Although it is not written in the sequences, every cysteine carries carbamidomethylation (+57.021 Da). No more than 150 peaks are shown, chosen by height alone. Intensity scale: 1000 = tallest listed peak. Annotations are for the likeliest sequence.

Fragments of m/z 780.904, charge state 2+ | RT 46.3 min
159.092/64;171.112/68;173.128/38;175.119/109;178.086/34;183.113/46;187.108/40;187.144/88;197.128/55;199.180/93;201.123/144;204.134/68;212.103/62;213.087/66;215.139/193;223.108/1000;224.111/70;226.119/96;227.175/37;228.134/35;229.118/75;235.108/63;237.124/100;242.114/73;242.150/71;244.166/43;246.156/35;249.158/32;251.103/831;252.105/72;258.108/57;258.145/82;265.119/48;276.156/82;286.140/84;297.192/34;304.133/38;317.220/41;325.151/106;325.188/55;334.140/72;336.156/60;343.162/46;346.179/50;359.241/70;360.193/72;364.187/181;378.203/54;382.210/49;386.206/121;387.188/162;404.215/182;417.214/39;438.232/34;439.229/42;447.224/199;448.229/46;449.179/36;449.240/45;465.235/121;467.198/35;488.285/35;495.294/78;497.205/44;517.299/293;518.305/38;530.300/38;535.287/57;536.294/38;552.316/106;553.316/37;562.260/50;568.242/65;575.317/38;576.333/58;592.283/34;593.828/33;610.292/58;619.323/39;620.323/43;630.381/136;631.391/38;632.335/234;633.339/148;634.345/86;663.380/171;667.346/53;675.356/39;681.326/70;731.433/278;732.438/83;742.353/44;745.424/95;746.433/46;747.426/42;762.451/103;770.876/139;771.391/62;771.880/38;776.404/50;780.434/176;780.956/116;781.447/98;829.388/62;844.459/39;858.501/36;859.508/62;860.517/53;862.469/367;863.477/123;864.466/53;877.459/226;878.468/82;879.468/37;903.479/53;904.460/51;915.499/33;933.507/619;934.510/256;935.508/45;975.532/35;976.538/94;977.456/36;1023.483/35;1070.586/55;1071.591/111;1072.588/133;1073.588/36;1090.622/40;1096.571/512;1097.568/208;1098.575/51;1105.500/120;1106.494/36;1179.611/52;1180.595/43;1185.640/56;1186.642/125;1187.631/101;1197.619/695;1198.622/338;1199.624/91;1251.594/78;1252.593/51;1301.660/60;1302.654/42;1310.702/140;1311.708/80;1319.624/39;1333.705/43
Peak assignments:
187.14: IT-CO internal
197.13: IT-H2O internal
199.18: LL-CO internal
215.14: IT internal
223.11: a2
224.11: a2+i
227.18: LL internal
235.11: YA internal
237.12: TY-CO internal
242.15: LQ internal
251.10: b2
252.11: b2+i
258.11: QE internal
258.15: y2-H2O
265.12: TY internal
276.16: y2
304.13: AMT internal
336.16: TYA internal
346.18: b3-H2O
360.19: YIT-H2O internal
364.19: b3
378.20: YIT internal
386.21: y3-H2O
387.19: y3-NH3
404.22: y3
417.21: AMTL internal
447.22: b4-H2O
448.23: b4-H2O+i
449.24: ITYA internal
465.24: b4
467.20: TYAM internal
517.30: y4
518.31: y4+i
610.29: b5-H2O
630.38: y5
631.39: y5+i
681.33: b6-H2O
731.43: y6
732.44: y6+i
844.46: y7-H2O
862.47: y7
863.48: y7+i
915.50: y8-H2O
933.51: y8
934.51: y8+i
935.51: y8+2i
1096.57: y9
1097.57: y9+i
1098.58: y9+2i
1179.61: y10-H2O
1180.60: y10-NH3
1197.62: y10
1198.62: y10+i
1199.62: y10+2i
1310.70: y11
1311.71: y11+i
First choice: SYITYAMTLLQEK [confident]
Formula: C71H113N15O22S
Intensity explained: 59%
Bond coverage: 10 of 12
Neutral mass: 1559.793 Da
Probable co-eluting peptide: LDFGELFKEGDLVDVSGTTIGK, charge 3, m/z 780.74; its peaks: y2 204.13, b2 229.12, y3 317.22, y6 576.33, y9 877.46, b11 1251.59

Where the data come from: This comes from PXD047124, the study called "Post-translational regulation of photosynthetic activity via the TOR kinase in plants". Organism: Nicotiana benthamiana. Sample conditions: material: leaf. Peptides were generated by digestion with trypsin. Instrument = Q Exactive; fragmentation = HCD.